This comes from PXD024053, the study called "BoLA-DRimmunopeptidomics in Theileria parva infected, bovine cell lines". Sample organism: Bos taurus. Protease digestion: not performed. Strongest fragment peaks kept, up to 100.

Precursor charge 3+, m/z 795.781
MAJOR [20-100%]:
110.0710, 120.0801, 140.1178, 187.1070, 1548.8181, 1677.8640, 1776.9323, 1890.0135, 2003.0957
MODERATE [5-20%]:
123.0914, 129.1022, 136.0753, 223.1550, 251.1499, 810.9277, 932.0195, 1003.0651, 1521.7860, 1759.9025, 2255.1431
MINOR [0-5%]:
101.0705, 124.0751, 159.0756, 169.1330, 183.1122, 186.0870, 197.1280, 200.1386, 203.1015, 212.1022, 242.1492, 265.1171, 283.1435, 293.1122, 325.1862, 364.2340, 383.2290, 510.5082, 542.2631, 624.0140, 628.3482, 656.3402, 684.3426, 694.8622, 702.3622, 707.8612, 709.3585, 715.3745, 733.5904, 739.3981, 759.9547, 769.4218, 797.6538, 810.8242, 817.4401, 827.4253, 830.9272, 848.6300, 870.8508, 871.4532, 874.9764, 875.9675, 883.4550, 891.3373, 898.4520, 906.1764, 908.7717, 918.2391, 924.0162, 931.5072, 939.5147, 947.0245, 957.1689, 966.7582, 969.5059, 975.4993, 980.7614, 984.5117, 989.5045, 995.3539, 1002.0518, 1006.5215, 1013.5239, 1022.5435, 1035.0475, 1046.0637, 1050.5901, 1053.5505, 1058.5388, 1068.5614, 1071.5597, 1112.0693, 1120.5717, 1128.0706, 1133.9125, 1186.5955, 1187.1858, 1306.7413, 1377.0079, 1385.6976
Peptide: GVPLYRHIADLAGNAEVILPVPA (0.90)
Molecular formula: C110H177N29O30
Calculated monoisotopic mass: 2384.3216 Da
Bonds covered: 8 of 22
From protein: Alpha-enolase (ENO1, Q9XSJ4)
Organism: Bos taurus
Measured neutral mass: 2384.321 Da
Annotated peaks: y2 +PA at 187.1070, y4 +PV at 383.2290, b14²⁺ at 739.3981, b15 +A at 1548.8181, b16 +E at 1677.8640, b17 +V at 1776.9323, b18 +I at 1890.0135, b19 +L at 2003.0957, b19²⁺ at 1002.0518, b20²⁺ +P at 1050.5901, b16-NH3²⁺ at 830.9272, b17-NH3 at 1759.9025, a2 at 129.1022, internal VP-CO at 169.1330, internal NA at 186.0870, internal VP at 197.1280, internal HI-CO at 223.1550, internal LAG at 242.1492, internal HI at 251.1499, immonium H at 110.0710, immonium Y at 136.0753